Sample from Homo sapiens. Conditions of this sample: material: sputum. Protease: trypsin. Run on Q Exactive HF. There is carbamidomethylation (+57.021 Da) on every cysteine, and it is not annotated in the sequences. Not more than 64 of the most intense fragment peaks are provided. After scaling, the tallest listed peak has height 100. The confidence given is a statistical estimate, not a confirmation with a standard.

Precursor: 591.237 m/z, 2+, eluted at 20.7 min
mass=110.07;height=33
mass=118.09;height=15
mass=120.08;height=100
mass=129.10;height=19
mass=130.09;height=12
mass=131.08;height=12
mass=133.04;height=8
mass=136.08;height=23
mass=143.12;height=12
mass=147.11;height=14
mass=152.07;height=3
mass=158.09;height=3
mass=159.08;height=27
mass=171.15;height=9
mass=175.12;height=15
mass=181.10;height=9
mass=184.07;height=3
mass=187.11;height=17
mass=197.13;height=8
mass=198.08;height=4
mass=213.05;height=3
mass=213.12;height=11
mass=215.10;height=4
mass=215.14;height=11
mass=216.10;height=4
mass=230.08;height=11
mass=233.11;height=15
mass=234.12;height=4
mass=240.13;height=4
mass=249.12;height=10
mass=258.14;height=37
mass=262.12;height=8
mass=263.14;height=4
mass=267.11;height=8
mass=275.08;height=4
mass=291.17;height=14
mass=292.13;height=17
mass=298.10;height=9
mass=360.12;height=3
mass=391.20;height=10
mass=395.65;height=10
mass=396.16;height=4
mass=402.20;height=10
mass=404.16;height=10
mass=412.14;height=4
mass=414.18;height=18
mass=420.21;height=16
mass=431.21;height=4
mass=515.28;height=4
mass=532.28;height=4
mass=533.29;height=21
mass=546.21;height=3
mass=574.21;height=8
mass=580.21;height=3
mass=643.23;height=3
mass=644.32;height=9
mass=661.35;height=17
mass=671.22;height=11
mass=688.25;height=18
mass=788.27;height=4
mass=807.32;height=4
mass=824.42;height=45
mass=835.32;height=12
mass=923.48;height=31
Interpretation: FEHCNFNDV
Assignment confidence: firm
PTMs: only the fixed ones
Formula: C51H68N14O17S
Calculated mass: 1180.4608 Da
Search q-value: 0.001
Protein: CD59 glycoprotein (CD59, P13987)
Protein's organism: Homo sapiens
Peptide ends: one end was not made by the enzyme
Residues the ladder does not order: F1-H3
Peak identities:
mass=110.07;height=33 <imm(H)>
mass=118.09;height=15 <y1+>
mass=120.08;height=100 <imm(F)>
mass=129.10;height=19 <n/a>
mass=130.09;height=12 <n/a>
mass=131.08;height=12 <n/a>
mass=133.04;height=8 <imm(C(cam))>
mass=136.08;height=23 <n/a>
mass=143.12;height=12 <n/a>
mass=147.11;height=14 <n/a>
mass=152.07;height=3 <n/a>
mass=158.09;height=3 <n/a>
mass=159.08;height=27 <n/a>
mass=171.15;height=9 <n/a>
mass=175.12;height=15 <n/a>
mass=181.10;height=9 <n/a>
mass=184.07;height=3 <n/a>
mass=187.11;height=17 <n/a>
mass=197.13;height=8 <n/a>
mass=198.08;height=4 <n/a>
mass=213.05;height=3 <n/a>
mass=213.12;height=11 <n/a>
mass=215.10;height=4 <y2-H2O+>
mass=215.14;height=11 <n/a>
mass=216.10;height=4 <n/a>
mass=230.08;height=11 <n/a>
mass=233.11;height=15 <y2+>
mass=234.12;height=4 <n/a>
mass=240.13;height=4 <n/a>
mass=249.12;height=10 <a2+>
mass=258.14;height=37 <n/a>
mass=262.12;height=8 <n/a>
mass=263.14;height=4 <n/a>
mass=267.11;height=8 <n/a>
mass=275.08;height=4 <n/a>
mass=291.17;height=14 <n/a>
mass=292.13;height=17 <n/a>
mass=298.10;height=9 <n/a>
mass=360.12;height=3 <n/a>
mass=391.20;height=10 <n/a>
mass=395.65;height=10 <n/a>
mass=396.16;height=4 <b3-H2O+>
mass=402.20;height=10 <n/a>
mass=404.16;height=10 <n/a>
mass=412.14;height=4 <internal HCN>
mass=414.18;height=18 <b3+>
mass=420.21;height=16 <n/a>
mass=431.21;height=4 <n/a>
mass=515.28;height=4 <n/a>
mass=532.28;height=4 <n/a>
mass=533.29;height=21 <n/a>
mass=546.21;height=3 <a4+>
mass=574.21;height=8 <b4+>
mass=580.21;height=3 <n/a>
mass=643.23;height=3 <n/a>
mass=644.32;height=9 <n/a>
mass=661.35;height=17 <n/a>
mass=671.22;height=11 <b5-NH3+>
mass=688.25;height=18 <b5+>
mass=788.27;height=4 <n/a>
mass=807.32;height=4 <a6+>
mass=824.42;height=45 <n/a>
mass=835.32;height=12 <b6+>
mass=923.48;height=31 <n/a>